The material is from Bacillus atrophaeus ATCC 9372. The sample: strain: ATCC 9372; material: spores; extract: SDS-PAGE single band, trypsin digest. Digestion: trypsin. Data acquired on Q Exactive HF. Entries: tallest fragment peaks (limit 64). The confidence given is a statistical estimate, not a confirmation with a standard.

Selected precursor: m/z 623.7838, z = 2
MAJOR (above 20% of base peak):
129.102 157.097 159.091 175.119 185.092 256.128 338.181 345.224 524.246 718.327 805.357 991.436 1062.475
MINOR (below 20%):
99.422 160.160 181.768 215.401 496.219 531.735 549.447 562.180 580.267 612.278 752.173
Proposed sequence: SPAWSGHGEYR 99%
Precursor error: +0.3 ppm | Share of listed intensity explained: 70% | Cleavages seen: 8 of 10 | Organism: Bacillus atrophaeus | Residues whose order the peaks leave open: G6-H7, G8-E9
Fragment assignments: {"157.097": "a2", "159.091": "immonium W", "175.119": "y1", "185.092": "b2", "256.128": "b3", "338.181": "y2", "496.219": "y8++", "524.246": "y4", "531.735": "y9++", "580.267": "y10++", "718.327": "y6", "805.357": "y7", "991.436": "y8", "1062.475": "y9"}